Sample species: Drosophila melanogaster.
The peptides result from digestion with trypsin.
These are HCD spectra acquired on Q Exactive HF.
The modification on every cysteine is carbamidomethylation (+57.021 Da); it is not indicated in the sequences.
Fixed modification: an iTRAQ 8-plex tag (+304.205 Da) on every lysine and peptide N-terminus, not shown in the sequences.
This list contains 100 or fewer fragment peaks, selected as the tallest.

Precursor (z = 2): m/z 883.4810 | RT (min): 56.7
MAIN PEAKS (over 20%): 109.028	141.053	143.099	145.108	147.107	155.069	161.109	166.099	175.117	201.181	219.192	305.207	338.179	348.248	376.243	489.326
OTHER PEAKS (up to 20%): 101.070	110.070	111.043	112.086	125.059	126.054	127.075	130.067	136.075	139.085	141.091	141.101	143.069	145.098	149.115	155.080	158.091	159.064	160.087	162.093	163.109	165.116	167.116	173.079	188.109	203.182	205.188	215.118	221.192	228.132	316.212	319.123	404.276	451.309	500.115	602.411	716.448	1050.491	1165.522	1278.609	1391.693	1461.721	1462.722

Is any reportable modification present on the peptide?
The answer is no.

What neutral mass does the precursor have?
1764.947 Da, from (m/z − 1.00728) × 2.

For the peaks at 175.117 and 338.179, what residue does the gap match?
That is a gap of 163.062, so it matches tyrosine (Y) (residue mass 163.063).

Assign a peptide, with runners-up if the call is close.
AILNPLCQVDYR
How sure: very high, 99%
Other candidates: none

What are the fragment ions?
101.070: imm. Q
112.086: imm. R-NH3
136.075: imm. Y
158.091: y1-NH3
175.117: y1
305.207: cleaved tag
338.179: y2
348.248: a1
376.243: b1
489.326: b2
602.411: b3
716.448: b4
1050.491: y8

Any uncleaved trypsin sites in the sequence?
Zero.

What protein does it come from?
Protein transport protein SEC23 (Sec23, A0A0B4K5Z8), residues 68 to 79.

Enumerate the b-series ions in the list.
b1, b2, b3 and b4.